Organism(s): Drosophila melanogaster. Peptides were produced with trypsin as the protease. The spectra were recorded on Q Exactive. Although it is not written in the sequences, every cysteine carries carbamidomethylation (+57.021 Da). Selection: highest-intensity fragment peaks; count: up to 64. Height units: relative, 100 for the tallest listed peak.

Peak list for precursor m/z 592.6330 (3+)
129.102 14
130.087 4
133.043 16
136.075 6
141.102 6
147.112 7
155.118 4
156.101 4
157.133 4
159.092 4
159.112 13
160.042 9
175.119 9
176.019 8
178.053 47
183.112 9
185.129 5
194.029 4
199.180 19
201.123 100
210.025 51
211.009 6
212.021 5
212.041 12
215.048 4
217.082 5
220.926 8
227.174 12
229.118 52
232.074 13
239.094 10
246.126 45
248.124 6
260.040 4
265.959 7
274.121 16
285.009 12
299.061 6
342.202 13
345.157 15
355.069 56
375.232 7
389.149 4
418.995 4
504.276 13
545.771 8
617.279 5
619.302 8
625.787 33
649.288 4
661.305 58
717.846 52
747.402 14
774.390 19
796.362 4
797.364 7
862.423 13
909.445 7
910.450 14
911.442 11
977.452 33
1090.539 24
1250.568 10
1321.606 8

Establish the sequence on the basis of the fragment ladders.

From precursor m/z 592.6330 and charge 3+, the neutral mass comes to 1774.877 Da.

y ladder from the C-terminus, baseline water + proton = 19.018:
y1 175.119: +156.101 = R
y3 375.232: +200.113 = maybe L/I + S, or T + V; order not shown
y4 504.276: +129.044 = E
y5 619.302: +115.026 = D
y6 747.402: +128.100 = K
y7 862.423: +115.021 = D
y8 977.452: +115.029 = D
y9 1090.539: +113.087 = L/I
y10 1250.568: +160.029 = C(+57.02)
y11 1321.606: +71.038 = A
Intact peptide (MH+) less the final y ion: 454.28 = a stretch of undetermined residues

b ions read from the N-terminal end; the starting point is a proton (1.007):
b2 229.118: +228.111 = maybe D + L/I, or E + V, or M + P; order not shown
b3 342.202: +113.084 = L/I

From b 342.202, y 1321.606 and the neutral mass: 113.08 = L/I

Combined: [228.111]LLACLDDKDE[200.113]R. These steps give only the mass of each gap. L stands for leucine or isoleucine, which have the same mass.

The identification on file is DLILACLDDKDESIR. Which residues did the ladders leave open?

DL accounts for the 228.111 gap (calc. 228.111).
SI accounts for the 200.113 gap (calc. 200.116).
Calculated mass 1774.877 Da; observed 1774.877 Da.

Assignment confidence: confident
Fragment annotation:
ion	m/z
y1	175.119
y3	375.232
y4	504.276
y5	619.302
y6	747.402
y7	862.423
y8	977.452
y9	1090.539
y9^2	545.771
y10	1250.568
y10^2	625.787
y11	1321.606
y11^2	661.305
y12^2	717.846
y13^2	774.390
b2	229.118
b3	342.202
y10-NH3^2	617.279
a2	201.123
int(LA-CO)	157.133
int(LA)	185.129
int(LI-CO)	199.180
int(ES)	217.082
int(LI)	227.174
int(AC)	232.074
int(CL-CO)	246.126
int(CL)	274.121
int(LAC)	345.157
int(CLD)	389.149
imm C(cam)	133.043